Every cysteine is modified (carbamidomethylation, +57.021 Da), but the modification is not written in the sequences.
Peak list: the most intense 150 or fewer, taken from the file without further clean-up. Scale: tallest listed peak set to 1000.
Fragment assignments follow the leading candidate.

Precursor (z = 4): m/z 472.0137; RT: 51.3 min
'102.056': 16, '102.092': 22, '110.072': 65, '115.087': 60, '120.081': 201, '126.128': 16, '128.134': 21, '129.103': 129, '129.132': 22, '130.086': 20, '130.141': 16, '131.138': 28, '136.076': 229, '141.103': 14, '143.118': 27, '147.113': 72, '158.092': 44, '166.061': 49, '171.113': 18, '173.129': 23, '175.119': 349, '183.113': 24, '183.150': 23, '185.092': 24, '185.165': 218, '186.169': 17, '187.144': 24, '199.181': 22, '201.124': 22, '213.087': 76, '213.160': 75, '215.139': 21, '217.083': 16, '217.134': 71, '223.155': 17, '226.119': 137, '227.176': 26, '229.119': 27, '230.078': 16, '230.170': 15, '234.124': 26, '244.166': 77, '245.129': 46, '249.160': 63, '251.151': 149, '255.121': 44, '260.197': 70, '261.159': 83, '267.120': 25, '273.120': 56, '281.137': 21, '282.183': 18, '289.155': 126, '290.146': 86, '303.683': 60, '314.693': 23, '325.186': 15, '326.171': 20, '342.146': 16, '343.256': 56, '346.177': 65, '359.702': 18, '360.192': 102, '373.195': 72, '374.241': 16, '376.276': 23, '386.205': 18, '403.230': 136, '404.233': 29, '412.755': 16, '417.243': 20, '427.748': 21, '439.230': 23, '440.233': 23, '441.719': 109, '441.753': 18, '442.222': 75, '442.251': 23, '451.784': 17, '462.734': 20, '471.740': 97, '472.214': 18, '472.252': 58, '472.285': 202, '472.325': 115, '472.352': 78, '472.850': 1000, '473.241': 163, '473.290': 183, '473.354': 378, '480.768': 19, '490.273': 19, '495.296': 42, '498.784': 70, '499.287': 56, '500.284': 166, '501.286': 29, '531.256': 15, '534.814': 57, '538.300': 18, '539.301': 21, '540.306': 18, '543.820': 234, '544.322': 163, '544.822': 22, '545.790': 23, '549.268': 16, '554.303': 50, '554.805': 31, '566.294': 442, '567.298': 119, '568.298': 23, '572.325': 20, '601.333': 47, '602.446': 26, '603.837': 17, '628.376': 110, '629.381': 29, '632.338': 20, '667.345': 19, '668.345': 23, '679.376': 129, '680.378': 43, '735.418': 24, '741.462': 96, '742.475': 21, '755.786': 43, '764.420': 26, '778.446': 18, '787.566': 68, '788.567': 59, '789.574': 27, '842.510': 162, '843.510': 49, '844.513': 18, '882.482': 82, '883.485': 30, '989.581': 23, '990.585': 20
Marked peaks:
y1 +R: 175.119
y2 +D: 290.146
y3 +L: 403.230
y4 +Y: 566.294
y5 +L: 679.376
y6 +V: 778.446
b2 +IH: 251.151
b6: 735.418
b7 +F: 882.482
b8^2+ +P: 490.273
b9^2+ +Q: 554.303
b10^2+ +V: 603.837
y1-NH3: 158.092
y2-NH3: 273.120
y3-NH3: 386.205
y4-NH3: 549.268
b6-NH3^2+: 359.702
b9-NH3^2+: 545.790
a2: 223.155
internal-PQV: 325.186
internal-PQVLY: 601.333
imm(E): 102.056
imm(H): 110.072
imm(F): 120.081
imm(Y): 136.076
y3 isotope: 404.233
b9^2+ isotope: 554.805
y4 isotope: 567.298
y4 2nd isotope: 568.298
y5 isotope: 680.378
b7 isotope: 883.485
Best candidate: IHNKLEFPQVLYLDR
Confidence: 0.99
Theoretical neutral mass: 1884.0258 Da | Precursor error: -0.0 ppm | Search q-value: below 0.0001 | Organism: Homo sapiens

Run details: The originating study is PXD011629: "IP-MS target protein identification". Recorded for this sample: material: SDS-PAGE gel band of immunoprecipitate; treatment: immunoprecipitation with monoclonal antibody; extract: antibody pull-down, in-gel digest. The protease here was trypsin. Precursor fragmentation: HCD.